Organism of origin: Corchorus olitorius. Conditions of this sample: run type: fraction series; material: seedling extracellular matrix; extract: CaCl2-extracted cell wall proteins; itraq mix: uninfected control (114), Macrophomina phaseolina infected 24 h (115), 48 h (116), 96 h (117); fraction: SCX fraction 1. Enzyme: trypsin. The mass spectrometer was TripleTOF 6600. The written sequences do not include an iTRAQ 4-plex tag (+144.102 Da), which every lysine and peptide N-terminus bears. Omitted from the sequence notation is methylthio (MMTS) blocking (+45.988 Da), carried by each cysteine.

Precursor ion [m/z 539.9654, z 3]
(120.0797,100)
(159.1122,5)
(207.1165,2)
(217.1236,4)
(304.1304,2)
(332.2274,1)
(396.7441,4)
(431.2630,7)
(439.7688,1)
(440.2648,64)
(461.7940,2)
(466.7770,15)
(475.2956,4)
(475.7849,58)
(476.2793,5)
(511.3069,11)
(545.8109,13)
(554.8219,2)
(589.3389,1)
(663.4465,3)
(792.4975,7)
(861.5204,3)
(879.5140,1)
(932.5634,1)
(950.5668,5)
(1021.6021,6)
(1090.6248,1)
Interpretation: KFVESAASSFSVA
Reliability: 98%
Other possibilities: none
PTMs: only the fixed ones
Chemical formula: C68[13C]6H116N16[15N]2O22
Backbone bonds with an ion: 6 of 12
Observed mass: 1616.874 Da
Order not fixed by the main ion series: K1-V3, S9-A13
Peak annotations:
  120.08 immonium F
  332.23 b3 2+
  396.74 b4 2+
  431.26 b5-H2O 2+
  440.26 b5 2+
  466.78 b6-H2O 2+
  475.78 b6 2+
  511.31 b7 2+
  545.81 b8-H2O 2+
  554.82 b8 2+
  589.34 b9-H2O 2+
  663.45 b3
  792.50 b4
  861.52 b5-H2O
  879.51 b5
  932.56 b6-H2O
  950.57 b6
  1021.60 b7
  1090.62 b8-H2O